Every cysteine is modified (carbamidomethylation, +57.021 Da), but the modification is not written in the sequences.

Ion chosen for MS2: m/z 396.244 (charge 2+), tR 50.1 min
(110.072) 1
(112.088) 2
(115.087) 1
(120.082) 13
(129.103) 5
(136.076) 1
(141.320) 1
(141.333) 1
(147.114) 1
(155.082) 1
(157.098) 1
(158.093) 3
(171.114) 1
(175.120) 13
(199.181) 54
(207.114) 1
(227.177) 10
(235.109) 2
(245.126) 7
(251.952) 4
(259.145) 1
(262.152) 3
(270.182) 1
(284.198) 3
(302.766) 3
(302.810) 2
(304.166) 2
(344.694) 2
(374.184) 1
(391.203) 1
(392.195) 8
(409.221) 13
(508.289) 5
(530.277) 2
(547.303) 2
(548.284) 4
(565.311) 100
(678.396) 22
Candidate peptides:
  LLGVFSR	0.99
Calculated monoisotopic mass: 790.4701 Da | Matched intensity: 92% | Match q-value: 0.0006 | Precursor neutral mass: 790.473 Da | Residues the ladder does not order: none
What each peak is:
112.09	imm R-NH3
120.08	imm F
129.10	int. GV-CO
157.10	int. GV
158.09	y1-NH3
171.11	int. LG
175.12	y1
199.18	a2
207.11	int. FS-CO
227.18	b2
235.11	int. FS
245.13	y2-NH3
262.15	y2
270.18	int. LGV
284.20	b3
304.17	int. GVF
392.20	y3-NH3
409.22	y3
508.29	y4
547.30	y5-H2O
548.28	y5-NH3
565.31	y5
678.40	y6

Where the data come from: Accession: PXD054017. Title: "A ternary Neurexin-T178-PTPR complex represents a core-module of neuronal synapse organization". Species in the dataset: Mus musculus and Rattus norvegicus. Proteins were proteolysed with trypsin. The spectra were recorded with HCD fragmentation.